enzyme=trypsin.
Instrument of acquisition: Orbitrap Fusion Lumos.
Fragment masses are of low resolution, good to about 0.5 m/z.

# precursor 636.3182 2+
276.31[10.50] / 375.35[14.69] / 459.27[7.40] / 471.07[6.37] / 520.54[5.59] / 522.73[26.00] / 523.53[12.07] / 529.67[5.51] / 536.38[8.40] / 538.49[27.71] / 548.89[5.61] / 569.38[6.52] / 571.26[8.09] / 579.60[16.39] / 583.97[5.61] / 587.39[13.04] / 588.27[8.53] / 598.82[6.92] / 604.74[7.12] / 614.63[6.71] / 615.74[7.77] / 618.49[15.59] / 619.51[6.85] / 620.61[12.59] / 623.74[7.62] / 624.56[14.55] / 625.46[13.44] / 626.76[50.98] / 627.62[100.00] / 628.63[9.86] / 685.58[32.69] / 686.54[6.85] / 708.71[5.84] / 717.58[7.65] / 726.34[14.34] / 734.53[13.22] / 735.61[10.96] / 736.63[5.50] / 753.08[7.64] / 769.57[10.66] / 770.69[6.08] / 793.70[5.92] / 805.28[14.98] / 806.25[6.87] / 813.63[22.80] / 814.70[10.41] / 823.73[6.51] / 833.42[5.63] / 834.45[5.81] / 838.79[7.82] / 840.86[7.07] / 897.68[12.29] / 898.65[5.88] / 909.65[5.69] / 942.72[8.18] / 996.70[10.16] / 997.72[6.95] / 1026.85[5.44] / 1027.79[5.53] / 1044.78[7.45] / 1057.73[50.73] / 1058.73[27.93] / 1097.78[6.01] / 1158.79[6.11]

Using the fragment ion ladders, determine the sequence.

Precursor m/z 636.3182 at 2+ works out to 1270.622 Da neutral mass.

y ladder (C-terminus first), start = water + proton (19.018):
y2 276.31: +257.29 = possibly A + W, or E + K/Q, or R + T (order not shown)
y3 375.35: +99.04 = V
y4 538.49: +163.14 = Y
y5 685.58: +147.09 = F
y6 813.63: +128.05 = K/Q
y7 942.72: +129.09 = E
y8 1057.73: +115.01 = D
y9 1158.79: +101.06 = T
Delta (MH+ - last y): 112.84 = L/I

Reading from the N-terminal end, the b series starts at a proton (1.007):
b 459.27: +458.26 = an open gap
b 587.39: +128.12 = K/Q
b 734.53: +147.14 = F
b 897.68: +163.15 = Y
b 996.70: +99.02 = V
b 1097.78: +101.08 = T
Gap between the last b ion and the whole peptide (MH+, less water): 155.84 = R

The peptide in the match is LTDEQFYVTR, at 1270.619 Da by calculation. Note that the steps do not separate L from I or K from Q.

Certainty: very strong, 99%
Ion assignments: 276.31 y2; 375.35 y3; 538.49 y4; 685.58 y5; 813.63 y6; 942.72 y7; 1057.73 y8; 1158.79 y9; 459.27 b4; 587.39 b5; 734.53 b6; 897.68 b7; 996.70 b8; 1097.78 b9; 569.38 b5-18; 717.58 b6-17; 627.62 p-18(2+); 686.54 y5 M+1; 814.70 y6 M+1; 898.65 b7 M+1; 997.72 b8 M+1; 1058.73 y8 M+1